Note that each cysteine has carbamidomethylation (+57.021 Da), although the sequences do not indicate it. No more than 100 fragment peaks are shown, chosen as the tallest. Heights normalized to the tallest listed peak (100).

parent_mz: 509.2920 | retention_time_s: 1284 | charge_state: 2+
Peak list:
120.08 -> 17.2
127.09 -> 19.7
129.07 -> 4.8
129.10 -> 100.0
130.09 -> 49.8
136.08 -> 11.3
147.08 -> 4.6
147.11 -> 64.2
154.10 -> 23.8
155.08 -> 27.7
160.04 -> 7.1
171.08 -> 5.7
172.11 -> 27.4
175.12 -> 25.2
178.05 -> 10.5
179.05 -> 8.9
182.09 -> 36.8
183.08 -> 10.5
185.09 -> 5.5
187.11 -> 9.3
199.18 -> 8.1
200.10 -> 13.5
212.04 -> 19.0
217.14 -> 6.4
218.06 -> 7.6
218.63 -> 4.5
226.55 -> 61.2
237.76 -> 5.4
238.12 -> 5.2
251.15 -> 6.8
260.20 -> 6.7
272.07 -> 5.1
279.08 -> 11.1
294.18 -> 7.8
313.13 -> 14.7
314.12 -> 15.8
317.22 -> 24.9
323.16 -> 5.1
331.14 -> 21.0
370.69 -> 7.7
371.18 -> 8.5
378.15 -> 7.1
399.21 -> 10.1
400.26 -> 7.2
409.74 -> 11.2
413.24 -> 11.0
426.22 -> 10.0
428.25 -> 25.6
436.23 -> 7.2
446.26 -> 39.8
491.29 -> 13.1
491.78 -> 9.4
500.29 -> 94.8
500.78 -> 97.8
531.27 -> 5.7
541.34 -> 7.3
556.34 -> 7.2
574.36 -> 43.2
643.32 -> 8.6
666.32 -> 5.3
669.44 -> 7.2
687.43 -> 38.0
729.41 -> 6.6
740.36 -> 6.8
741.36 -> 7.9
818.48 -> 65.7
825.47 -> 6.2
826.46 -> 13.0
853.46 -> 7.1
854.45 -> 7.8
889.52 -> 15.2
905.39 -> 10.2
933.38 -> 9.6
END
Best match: QAMIKEGLK
Conf.: 0.99
Modified residues: none
Share of listed intensity explained: 65%
Bonds covered: 8 of 8
Source protein: Chaperonin GroEL (groL, A0ABX5QTC8)
Species: Fervidobacterium changbaicum
Precursor neutral mass: 1016.569 Da
Cleavage: one end was not made by the enzyme
Matched peaks: 129.10: y1-H2O+, 130.09: y1-NH3+, 147.11: y1+, 172.11: a2+, 182.09: b2-H2O+, 183.08: b2-NH3+, 200.10: b2+, 260.20: y2+, 313.13: b3-H2O+, 314.12: b3-NH3+, 317.22: y3+, 331.14: b3+, 370.69: b7-H2O++, 371.18: b7-NH3++, 409.74: y7++, 426.22: b4-H2O+, 428.25: y4-H2O+, 436.23: b8++, 446.26: y4+, 500.29: p-H2O++, 500.78: p-NH3++, 556.34: y5-H2O+, 574.36: y5+, 669.44: y6-H2O+, 687.43: y6+, 741.36: b7-NH3+, 818.48: y7+, 853.46: b8-H2O+, 854.45: b8-NH3+, 889.52: y8+

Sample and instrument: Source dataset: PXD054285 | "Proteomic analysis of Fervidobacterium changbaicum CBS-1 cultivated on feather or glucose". This sample is of Fervidobacterium changbaicum origin. Sample conditions: strain: CBS-1; genome: CP026721. The proteins were cleaved with trypsin. Recorded on Orbitrap Exploris 480.